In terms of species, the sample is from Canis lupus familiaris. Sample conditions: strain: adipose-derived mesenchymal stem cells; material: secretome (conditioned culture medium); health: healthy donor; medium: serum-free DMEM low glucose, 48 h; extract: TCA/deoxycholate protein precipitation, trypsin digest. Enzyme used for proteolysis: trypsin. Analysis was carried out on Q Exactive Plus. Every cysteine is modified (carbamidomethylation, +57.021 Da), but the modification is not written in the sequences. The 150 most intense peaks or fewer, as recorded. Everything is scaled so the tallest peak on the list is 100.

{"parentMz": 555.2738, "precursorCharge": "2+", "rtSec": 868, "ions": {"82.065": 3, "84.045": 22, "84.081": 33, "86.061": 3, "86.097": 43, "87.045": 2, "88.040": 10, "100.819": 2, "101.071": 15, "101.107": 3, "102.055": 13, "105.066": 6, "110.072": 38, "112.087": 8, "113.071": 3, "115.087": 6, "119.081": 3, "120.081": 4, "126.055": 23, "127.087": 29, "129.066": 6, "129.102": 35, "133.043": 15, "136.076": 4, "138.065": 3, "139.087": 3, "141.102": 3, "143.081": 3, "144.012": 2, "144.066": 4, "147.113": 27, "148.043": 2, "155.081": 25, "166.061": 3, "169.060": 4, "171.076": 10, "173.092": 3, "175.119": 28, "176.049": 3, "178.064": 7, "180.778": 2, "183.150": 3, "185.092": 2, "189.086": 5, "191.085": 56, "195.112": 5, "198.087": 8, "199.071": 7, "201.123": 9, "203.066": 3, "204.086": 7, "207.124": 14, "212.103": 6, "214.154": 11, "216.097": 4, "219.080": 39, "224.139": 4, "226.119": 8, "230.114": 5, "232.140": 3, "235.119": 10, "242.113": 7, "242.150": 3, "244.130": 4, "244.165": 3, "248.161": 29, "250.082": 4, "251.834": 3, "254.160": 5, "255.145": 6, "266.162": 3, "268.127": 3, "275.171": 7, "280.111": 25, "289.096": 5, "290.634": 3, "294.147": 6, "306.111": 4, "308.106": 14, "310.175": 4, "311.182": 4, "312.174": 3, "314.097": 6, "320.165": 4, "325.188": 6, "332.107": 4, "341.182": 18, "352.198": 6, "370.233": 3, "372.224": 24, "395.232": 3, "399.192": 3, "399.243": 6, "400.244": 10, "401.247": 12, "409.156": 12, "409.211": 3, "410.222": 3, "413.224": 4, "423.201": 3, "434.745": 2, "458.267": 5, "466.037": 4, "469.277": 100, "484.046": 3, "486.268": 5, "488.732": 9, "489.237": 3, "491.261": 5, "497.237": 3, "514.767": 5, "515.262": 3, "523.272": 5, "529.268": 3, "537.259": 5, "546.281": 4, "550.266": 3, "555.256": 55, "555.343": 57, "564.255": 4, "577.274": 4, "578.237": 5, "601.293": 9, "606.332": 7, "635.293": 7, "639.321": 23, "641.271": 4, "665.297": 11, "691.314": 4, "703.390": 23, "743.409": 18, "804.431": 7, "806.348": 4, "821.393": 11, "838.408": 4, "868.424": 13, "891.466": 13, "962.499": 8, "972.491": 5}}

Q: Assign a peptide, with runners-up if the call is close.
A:
* M(+15.99)ASTPHPPGAK (0.99)

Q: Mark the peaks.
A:
| m/z | ion |
|---|---|
| 147.113 | y1 |
| 275.171 | y3 |
| 372.224 | y4 |
| 469.277 | y5 |
| 606.332 | y6 |
| 703.390 | y7 |
| 352.198 | y7^2+ |
| 804.431 | y8 |
| 891.466 | y9 |
| 962.499 | y10 |
| 219.080 | b2 |
| 306.111 | b3 |
| 641.271 | b6 |
| 129.102 | y1-H2O |
| 201.123 | y2-NH3 |
| 155.081 | b2-CH4SO |
| 242.113 | b3-CH4SO |
| 577.274 | b6-CH4SO |
| 191.085 | a2 |
| 523.272 | precursor-CH4SO^2+ |
| 226.119 | internal PGA |
| 423.201 | internal STPH |
| 84.081 | immonium K-NH3 |
| 101.107 | immonium K |
| 110.072 | immonium H |